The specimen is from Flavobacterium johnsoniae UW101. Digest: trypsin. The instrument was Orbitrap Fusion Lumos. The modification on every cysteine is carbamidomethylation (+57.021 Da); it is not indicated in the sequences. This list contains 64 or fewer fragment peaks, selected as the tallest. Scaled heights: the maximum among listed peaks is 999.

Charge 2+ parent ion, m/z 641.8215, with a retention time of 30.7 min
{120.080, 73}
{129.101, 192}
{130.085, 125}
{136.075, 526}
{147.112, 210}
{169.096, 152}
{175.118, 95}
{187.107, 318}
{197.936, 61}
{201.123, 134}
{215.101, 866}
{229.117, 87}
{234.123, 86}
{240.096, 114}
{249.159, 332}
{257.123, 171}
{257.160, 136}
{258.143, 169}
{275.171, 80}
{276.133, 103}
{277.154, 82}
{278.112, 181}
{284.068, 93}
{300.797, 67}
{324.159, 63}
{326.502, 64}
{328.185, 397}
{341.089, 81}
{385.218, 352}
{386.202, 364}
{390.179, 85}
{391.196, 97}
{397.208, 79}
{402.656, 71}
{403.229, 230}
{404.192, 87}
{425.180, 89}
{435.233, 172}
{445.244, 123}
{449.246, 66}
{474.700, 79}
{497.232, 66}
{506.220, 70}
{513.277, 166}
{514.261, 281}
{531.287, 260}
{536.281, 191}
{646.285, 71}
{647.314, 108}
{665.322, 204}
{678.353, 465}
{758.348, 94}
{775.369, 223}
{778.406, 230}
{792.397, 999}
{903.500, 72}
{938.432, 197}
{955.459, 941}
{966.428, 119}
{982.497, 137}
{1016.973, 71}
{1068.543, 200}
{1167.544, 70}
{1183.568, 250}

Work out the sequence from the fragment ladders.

The neutral mass calculated from the precursor m/z 641.8215 and charge 2+ is 1281.628 Da.

We read the y series from the C-terminus, starting from water plus a proton (19.018):
y1 147.112: +128.094 = K
y2 275.171: +128.059 = Q
y3 403.229: +128.058 = Q
y4 531.287: +128.058 = Q
y5 678.353: +147.066 = F
y6 792.397: +114.044 = N
y7 955.459: +163.062 = Y
y8 1068.543: +113.084 = L/I
y9 1183.568: +115.025 = D
Step from the final y ion to the whole peptide (MH+): 99.07 = V

Stepping through the b ions from the N-terminus, beginning from a proton (1.007):
b2 215.101: +214.094 = a gap that may be D + V (this step gives no order)
b3 328.185: +113.084 = L/I

It matches VDLYNFQQQK, which is 1281.635 Da by calculation. Caveat: nothing in these steps tells L from I.

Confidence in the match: secure
Peak identities: 120.08 immonium F | 129.10 y1-H2O | 130.09 y1-NH3 | 136.08 immonium Y | 147.11 y1 | 187.11 a2 | 201.12 int DL-CO | 215.10 b2 | 229.12 int DL | 249.16 int LY-CO | 257.12 int QQ | 257.16 y2-H2O | 258.14 y2-NH3 | 275.17 y2 | 276.13 int FQ | 277.15 int LY | 278.11 int YN | 328.19 b3 | 385.22 y3-H2O | 386.20 y3-NH3 | 390.18 int NFQ | 391.20 int LYN | 403.23 y3 | 404.19 int FQQ | 425.18 int YNF | 506.22 int DLYN | 513.28 y4-H2O | 514.26 y4-NH3 | 531.29 y4 | 678.35 y5 | 775.37 y6-NH3 | 792.40 y6 | 938.43 y7-NH3 | 955.46 y7 | 1068.54 y8 | 1183.57 y9